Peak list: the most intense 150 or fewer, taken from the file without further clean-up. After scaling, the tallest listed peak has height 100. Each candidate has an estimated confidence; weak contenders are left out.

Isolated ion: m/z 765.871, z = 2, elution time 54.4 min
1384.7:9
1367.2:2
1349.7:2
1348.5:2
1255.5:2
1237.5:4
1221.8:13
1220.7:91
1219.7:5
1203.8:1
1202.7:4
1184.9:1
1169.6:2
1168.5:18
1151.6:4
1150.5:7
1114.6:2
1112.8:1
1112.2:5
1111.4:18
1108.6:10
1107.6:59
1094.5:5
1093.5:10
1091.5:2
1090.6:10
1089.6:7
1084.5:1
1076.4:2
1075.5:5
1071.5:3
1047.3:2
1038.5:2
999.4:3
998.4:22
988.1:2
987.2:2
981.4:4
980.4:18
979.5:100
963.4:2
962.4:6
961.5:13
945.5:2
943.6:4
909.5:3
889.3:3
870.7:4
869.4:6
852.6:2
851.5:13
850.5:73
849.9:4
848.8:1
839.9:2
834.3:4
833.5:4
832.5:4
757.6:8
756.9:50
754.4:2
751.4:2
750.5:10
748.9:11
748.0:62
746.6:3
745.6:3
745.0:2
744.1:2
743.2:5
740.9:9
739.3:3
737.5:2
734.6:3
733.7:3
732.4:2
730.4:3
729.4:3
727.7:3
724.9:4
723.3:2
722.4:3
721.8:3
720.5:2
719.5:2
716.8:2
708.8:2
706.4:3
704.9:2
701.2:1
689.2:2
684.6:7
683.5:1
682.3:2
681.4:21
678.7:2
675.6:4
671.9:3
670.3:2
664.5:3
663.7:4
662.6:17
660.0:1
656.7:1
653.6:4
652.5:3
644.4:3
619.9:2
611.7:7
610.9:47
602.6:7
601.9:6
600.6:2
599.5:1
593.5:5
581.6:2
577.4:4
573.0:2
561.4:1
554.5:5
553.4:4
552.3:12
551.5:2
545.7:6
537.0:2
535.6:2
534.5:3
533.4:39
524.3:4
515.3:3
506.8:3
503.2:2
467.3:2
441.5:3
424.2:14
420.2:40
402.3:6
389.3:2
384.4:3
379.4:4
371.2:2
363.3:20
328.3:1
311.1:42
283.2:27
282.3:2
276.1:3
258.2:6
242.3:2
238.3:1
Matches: {"YFLQESTELGSEK": 0.99}
Modified residues: none | Elemental formula: C68H103N15O25 | Calculated monoisotopic mass: 1529.7250 Da | Bonds covered: 10 of 12 | Stretches of unproven order: Y1-F2, S6-T7
Fragment matches:
mz,ion
258.2,y2-H2O
276.1,y2
283.2,a2
311.1,b2
363.3,y3
402.3,y4-H2O
420.2,y4
424.2,b3
515.3,y5-H2O
524.3,a4
533.4,y5
552.3,b4
553.4,b4 M+1
610.9,y11++
644.4,y6-H2O
662.6,y6
663.7,y6 M+1
681.4,b5
682.3,b5 M+1
750.5,b6-H2O
756.9,precursor-H2O++
832.5,y8-H2O
850.5,y8
851.5,y8 M+1
869.4,b7
961.5,y9-H2O
979.5,y9
998.4,b8
999.4,b8 M+1
1089.6,y10-H2O
1090.6,y10-NH3
1091.5,y10-NH3 M+1
1093.5,b9-H2O
1107.6,y10
1108.6,y10 M+1
1150.5,b10-H2O
1168.5,b10
1169.6,b10 M+1
1202.7,y11-H2O
1203.8,y11-H2O M+1
1220.7,y11
1221.8,y11 M+1
1237.5,b11-H2O
1384.7,b12

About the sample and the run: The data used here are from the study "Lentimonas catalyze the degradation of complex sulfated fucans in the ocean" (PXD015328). The sample: organism: Lentimonas sp; material: cells; extract: soluble proteins, in-gel tryptic digest. enzyme=trypsin. Spectra were recorded on LTQ Orbitrap using CID fragmentation. Fragments were measured at unit resolution, so match them within 0.5 m/z.